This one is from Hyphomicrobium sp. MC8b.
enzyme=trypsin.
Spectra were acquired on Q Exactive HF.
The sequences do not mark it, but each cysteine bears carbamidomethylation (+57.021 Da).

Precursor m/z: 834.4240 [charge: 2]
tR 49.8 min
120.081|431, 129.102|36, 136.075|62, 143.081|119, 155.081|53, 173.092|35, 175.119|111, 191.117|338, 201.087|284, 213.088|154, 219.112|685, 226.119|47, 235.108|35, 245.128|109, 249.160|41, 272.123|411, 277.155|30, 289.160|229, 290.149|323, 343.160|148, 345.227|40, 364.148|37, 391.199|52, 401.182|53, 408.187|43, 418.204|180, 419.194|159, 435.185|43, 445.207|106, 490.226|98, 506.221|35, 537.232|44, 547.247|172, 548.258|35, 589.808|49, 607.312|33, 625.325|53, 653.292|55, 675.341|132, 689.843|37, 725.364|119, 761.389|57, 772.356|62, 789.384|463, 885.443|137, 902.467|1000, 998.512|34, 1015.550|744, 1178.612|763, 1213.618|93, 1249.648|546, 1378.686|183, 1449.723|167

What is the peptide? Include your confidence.
FAAEAYILNKEEGGR
Posterior probability: 0.99

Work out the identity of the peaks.
y8 (902.467) | y10 (1178.612) | y9 (1015.550) | b2 (219.112) | y11 (1249.648) | y7 (789.384) | F immonium (120.081) | internal AAE (272.123) | a2 (191.117) | b3 (290.149) | internal AE (201.087) | y3 (289.160) | y12 (1378.686) | y4 (418.204) | y5 (547.247) | y13 (1449.723) | b4 (419.194) | internal AAEA (343.160) | y8-NH3 (885.443) | y6 (675.341) | internal AA (143.081) | y13 2+ (725.364) | y1 (175.119) | b5 (490.226) | y7-NH3 (772.356) | Y immonium (136.075) | b6 (653.292) | y11 2+ (625.325) | b4-H2O (401.182) | a4 (391.199) | y10 2+ (589.808) | internal AEAY (435.185) | internal YI-CO (249.160) | internal EAY (364.148) | y12 2+ (689.843) | internal AE-CO (173.092) | internal AY (235.108) | y9-NH3 (998.512) | internal YI (277.155)